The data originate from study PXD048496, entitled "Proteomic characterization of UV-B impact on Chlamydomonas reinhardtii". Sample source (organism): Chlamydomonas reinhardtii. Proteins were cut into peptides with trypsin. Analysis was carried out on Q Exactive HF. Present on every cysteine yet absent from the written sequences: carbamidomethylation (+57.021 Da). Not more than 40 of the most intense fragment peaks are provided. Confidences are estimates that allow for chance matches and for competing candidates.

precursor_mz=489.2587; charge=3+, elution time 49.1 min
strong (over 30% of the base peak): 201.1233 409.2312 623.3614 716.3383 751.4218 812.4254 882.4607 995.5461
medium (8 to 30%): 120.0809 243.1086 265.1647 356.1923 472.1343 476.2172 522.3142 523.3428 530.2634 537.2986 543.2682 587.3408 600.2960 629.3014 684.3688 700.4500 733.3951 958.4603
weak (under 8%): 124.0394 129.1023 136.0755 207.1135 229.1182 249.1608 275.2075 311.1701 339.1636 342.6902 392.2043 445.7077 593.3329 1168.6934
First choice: DINQIMQTLPHR
Estimated probability: 0.99
PTMs: none | Molecular formula: C62H104N20O19S | Calculated monoisotopic mass: 1464.7507 Da | Error: +2.4 ppm | Taxon: Chlamydomonas reinhardtii | Measured neutral mass: 1464.754 Da | Order not shown by the fragments: D1-I2, N3-Q4, P10-R12
Peaks accounted for:
m/z 882.4607: y7
m/z 409.2312: y3
m/z 751.4218: y6
m/z 995.5461: y8
m/z 623.3614: y5
m/z 201.1233: a2
m/z 243.1086: internal NQ
m/z 356.1923: internal INQ
m/z 522.3142: y4
m/z 392.2043: y3-NH3
m/z 229.1182: b2